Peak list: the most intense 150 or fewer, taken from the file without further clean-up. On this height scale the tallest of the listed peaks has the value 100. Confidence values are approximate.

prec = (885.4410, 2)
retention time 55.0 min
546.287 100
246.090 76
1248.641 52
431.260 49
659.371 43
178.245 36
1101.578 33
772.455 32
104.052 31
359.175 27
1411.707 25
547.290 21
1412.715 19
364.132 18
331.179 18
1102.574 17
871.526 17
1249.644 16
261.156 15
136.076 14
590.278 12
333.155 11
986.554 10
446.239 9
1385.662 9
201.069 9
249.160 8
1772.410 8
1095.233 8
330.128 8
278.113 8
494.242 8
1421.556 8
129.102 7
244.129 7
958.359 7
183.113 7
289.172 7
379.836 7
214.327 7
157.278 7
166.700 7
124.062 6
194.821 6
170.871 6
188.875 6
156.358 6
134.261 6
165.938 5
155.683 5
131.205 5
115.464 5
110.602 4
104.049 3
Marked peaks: 104.05 immonium M; 129.10 y1-H2O; 136.08 immonium Y; 244.13 y2-NH3; 246.09 b3; 261.16 y2; 330.13 internal DDV; 331.18 a4; 359.18 b4; 431.26 y4; 546.29 y5; 547.29 y5 13C; 659.37 y6; 772.46 y7; 871.53 y8; 986.55 y9; 1101.58 y10; 1102.57 y10 13C; 1248.64 y11; 1249.64 y11 13C; 1411.71 y12; 1412.72 y12 13C
Candidate: GGMLYFDDVLIN(deam)GLNK
Reliability: confident
Chemical formula: C80H124N18O25S | Calculated mass: 1768.8706 Da | Precursor mass error: -1.8 ppm | Cleavages seen: 11 of 15 | Precursor neutral mass: 1768.867 Da | Residues the ladder does not order: G1-M3, G13-L14, N15-K16

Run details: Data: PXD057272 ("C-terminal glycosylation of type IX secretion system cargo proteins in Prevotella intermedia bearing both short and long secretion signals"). This one is from Prevotella intermedia ATCC 25611 = DSM 20706. The sample: strain: ATCC 25611; medium: brain-heart infusion and tryptic soy broth with hemin, vitamin K and cysteine; time: 24 h growth. Peptides were generated by digestion with trypsin. The instrument in this experiment was Orbitrap Fusion Lumos; ions were fragmented by HCD.